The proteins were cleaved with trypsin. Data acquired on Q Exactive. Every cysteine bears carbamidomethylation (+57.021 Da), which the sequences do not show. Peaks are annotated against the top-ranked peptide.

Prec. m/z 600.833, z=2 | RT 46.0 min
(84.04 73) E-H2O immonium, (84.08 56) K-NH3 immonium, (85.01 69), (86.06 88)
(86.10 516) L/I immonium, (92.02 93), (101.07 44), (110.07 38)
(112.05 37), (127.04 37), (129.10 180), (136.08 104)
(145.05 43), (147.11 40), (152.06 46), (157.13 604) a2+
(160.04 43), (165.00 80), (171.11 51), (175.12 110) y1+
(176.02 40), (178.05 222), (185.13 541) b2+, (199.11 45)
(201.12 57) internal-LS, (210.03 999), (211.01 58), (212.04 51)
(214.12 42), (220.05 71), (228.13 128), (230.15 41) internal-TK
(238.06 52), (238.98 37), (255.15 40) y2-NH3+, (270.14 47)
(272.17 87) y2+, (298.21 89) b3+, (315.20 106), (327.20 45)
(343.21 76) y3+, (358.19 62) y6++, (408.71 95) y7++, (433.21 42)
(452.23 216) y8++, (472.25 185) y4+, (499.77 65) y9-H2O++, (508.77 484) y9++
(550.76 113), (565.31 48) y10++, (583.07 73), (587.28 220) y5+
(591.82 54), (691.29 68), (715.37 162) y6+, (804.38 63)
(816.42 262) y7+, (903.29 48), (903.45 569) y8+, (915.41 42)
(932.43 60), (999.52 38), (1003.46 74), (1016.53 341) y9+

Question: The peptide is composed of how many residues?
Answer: It has 11 residues.

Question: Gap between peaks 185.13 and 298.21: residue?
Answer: With a residue mass of 113.08, leucine or isoleucine (L/I) matches the gap of 113.08.

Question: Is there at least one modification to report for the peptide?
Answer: The answer is no.

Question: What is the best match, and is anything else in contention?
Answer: AILSTKDEAPR (very high, 99%)

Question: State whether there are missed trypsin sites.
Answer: 1 altogether: after K6.

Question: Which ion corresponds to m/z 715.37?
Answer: The peak at m/z 715.37 is the ion y6+, which here means the last 6 residues (KDEAPR), charge 1+.